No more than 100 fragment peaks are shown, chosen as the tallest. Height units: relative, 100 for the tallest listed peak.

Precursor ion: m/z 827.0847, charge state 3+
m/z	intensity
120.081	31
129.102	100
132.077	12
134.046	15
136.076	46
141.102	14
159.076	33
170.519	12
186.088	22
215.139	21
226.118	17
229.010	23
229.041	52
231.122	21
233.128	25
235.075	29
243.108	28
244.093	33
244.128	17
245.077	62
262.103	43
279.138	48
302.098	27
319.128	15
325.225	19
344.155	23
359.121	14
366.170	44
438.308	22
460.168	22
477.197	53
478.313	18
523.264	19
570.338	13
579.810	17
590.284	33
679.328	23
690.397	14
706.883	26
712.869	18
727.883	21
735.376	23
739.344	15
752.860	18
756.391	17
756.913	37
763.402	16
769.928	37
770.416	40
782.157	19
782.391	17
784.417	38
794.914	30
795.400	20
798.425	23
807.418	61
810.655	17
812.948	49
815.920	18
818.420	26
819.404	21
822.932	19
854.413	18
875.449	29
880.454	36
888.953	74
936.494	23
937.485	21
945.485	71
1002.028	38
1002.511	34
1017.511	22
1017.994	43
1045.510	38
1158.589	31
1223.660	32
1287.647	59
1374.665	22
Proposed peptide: KHIVKTVDFTQDSNYLLTGGQD, probable
Calculated mass: 2478.2391 Da; Error: -2.7 ppm; Explained intensity: 34%; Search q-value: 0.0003; From protein: Serine-threonine kinase receptor-associated protein (STRAP, Q9Y3F4); Protein positions: 100-121
Peak annotations: y1 134.046; y2 262.103; y3 319.128; y5 477.197; y6 590.284; b4 478.313; b12++ 706.883; b14++ 807.418; b15++ 888.953; b16++ 945.485; b17++ 1002.028; y2-H2O 244.093; y2-NH3 245.077; y3-NH3 302.098; y4-NH3 359.121; y5-NH3 460.168; b14-H2O++ 798.425; b16-H2O++ 936.494; internal GGQ 243.108; internal TGGQ 344.155; immonium F 120.081; immonium Y 136.076

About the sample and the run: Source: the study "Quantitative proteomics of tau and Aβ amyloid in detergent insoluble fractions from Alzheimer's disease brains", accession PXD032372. The biological material was derived from Homo sapiens. 1% sarkosyl extraction of frontal cortex, 100,000g pellet, trypsin or Lys-N digestion, stable isotope labelled standards, label-free LC-MS/MS on Orbitrap. Experimental condition: material: frontal cortex; clinical group: Alzheimer's disease. Protease: Lys-N. MS2 spectra: HCD, acquired on Orbitrap Eclipse.